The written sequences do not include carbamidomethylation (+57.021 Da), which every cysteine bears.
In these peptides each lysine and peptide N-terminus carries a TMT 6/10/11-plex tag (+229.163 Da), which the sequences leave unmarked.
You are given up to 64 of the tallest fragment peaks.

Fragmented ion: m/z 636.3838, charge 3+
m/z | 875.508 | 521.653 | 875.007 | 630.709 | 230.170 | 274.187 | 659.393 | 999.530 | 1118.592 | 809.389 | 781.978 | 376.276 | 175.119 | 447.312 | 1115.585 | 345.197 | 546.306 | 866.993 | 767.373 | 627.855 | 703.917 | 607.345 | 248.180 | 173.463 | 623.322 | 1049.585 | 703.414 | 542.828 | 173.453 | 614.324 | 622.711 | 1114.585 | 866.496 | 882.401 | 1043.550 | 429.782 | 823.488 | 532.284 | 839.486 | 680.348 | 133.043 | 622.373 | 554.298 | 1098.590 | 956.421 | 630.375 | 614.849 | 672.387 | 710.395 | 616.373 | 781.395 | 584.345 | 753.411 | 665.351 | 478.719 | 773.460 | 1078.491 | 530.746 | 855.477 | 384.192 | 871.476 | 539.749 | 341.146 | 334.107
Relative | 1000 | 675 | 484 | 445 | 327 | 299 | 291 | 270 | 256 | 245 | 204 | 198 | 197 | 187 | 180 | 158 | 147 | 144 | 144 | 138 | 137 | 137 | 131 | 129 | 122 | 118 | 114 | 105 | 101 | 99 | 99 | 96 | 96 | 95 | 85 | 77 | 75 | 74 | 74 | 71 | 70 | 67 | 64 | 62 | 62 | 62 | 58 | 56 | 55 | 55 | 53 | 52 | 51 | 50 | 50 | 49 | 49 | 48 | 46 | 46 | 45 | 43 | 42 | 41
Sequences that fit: {"DKRPEGYNLK": 0.90}
PTMs: only the fixed ones
Chemical formula: C77[13C]12H146N19[15N]3O23
Calculated monoisotopic mass: 1906.1245 Da
Mass error: +2.7 ppm
Order not fixed by the main ion series: K2-R3, P4-E5, G6-L9
What each peak is: y9+++ 521.653, prec-NH3+++ 630.709, tag ion 230.170, y9++ 781.978, y1 376.276, b1 345.197, y7 1049.585, b5++ 542.828, b3++ 429.782, y5 823.488, prec-H2O+++ 630.375, y9-NH3++ 773.460

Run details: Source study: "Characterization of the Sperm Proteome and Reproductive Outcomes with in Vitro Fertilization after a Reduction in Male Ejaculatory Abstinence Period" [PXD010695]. Sample species: Homo sapiens. Recorded for this sample: material: sperm from semen; clinical group: normal. The proteins were cleaved with trypsin. Instrument: Orbitrap Fusion; fragmentation: HCD.